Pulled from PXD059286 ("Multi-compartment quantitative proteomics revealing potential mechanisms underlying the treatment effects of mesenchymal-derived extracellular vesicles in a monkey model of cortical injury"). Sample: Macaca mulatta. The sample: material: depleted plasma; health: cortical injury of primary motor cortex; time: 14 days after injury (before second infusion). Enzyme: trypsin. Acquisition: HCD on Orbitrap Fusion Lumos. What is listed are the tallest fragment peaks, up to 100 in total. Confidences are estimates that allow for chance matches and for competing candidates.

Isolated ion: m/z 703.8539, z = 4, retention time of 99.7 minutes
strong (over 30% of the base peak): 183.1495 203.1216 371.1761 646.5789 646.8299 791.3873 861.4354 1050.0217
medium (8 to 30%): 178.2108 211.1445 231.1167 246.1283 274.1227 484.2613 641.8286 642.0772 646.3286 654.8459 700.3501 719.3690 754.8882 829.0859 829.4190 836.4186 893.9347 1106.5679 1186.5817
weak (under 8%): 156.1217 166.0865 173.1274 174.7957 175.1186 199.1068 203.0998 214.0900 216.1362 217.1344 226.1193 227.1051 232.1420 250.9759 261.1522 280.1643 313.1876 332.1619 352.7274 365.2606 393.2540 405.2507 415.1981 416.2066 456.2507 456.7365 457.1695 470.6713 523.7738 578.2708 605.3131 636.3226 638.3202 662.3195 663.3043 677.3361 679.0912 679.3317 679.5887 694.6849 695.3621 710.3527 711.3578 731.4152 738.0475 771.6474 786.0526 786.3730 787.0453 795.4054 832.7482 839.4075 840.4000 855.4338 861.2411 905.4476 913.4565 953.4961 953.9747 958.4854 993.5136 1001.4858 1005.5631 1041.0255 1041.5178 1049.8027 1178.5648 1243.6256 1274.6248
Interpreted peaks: y1+ +R = 175.1186, y2+ +G = 232.1420, y5+ +SGW[Oxidation] = 578.2708, y6+ +V = 677.3361, y7+ +Y = 840.4000, y11++ = 605.3131, y12++ +V = 654.8459, y13++ +E = 719.3690, y14++ +A = 754.8882, y15++ +Y = 836.4186, y16++ +D = 893.9347, y18++ +SK = 1001.4858, y19++ +P = 1050.0217, y19+++ = 700.3501, y20++ +L = 1106.5679, y20+++ = 738.0475, y21++ +C[Carbamidomethyl] = 1186.5817, y21+++ = 791.3873, y22+++ +I = 829.0859, y23+++ +P = 861.4354, y24++++ +M = 679.0912, b2+ +VM = 231.1167, b17++ = 958.4854, y3-H2O+ = 416.2066, y12-NH3++ = 646.3286, y19-H2O++ = 1041.0255, y19-NH3++ = 1041.5178, b12-H2O++ = 679.3317, a2+ = 203.1216, internal PI-CO = 183.1495, internal PI = 211.1445, internal SK = 216.1362, internal IC[Carbamidomethyl]-CO = 246.1283, internal IC[Carbamidomethyl] = 274.1227, internal PSK = 313.1876, internal PIC[Carbamidomethyl] = 371.1761, internal PIC[Carbamidomethyl]L = 484.2613, internal PSKDYA = 662.3195, y12-NH3++ 13C = 646.8299, y22+++ 13C = 829.4190
Best match: VMPIC[Carbamidomethyl]LPSKDYAEVGRVGYVSGW[Oxidation]GR
Certainty: leaning
Close rivals: none in contention